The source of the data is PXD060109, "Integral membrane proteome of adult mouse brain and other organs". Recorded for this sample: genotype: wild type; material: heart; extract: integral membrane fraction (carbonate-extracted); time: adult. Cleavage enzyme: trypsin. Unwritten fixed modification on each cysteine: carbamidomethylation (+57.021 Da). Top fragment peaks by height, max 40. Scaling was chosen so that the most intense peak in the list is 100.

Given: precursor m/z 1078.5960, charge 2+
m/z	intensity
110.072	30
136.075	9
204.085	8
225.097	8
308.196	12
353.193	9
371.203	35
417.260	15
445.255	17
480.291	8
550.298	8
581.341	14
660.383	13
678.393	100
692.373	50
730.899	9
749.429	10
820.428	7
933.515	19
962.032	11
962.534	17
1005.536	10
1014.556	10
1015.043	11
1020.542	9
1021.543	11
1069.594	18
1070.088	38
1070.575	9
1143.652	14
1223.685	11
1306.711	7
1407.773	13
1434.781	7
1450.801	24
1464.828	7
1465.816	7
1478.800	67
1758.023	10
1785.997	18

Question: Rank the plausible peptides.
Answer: [Gln->pyro-Glu]-QLVRPDQLPIYTAPPLHSK
ID confidence: 0.99

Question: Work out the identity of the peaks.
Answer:
- 110.072: Imm-H
- 136.075: Imm-Y
- 225.097: internal HS
- 308.196: internal PPL
- 353.193: y3-H2O+
- 371.203: y3+
- 445.255: internal PPLH
- 480.291: b4+
- 581.341: y5+
- 660.383: y6-H2O+
- 678.393: y6+
- 692.373: b6+
- 730.899: b13-H2O++
- 749.429: y7+
- 820.428: b7+
- 933.515: b8+
- 962.032: b17++
- 962.534: b17++ iso1
- 1005.536: b18++
- 1014.556: y18-NH3++
- 1069.594: p-H2O++
- 1070.088: p-NH3++
- 1143.652: b10+
- 1223.685: y11+
- 1306.711: b11+
- 1407.773: b12+
- 1450.801: a13+
- 1464.828: y13+
- 1478.800: b13+
- 1785.997: b16+

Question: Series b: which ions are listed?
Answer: b4, b6, b7, b8, b10, b11, b12, b13, b16, b17 and b18.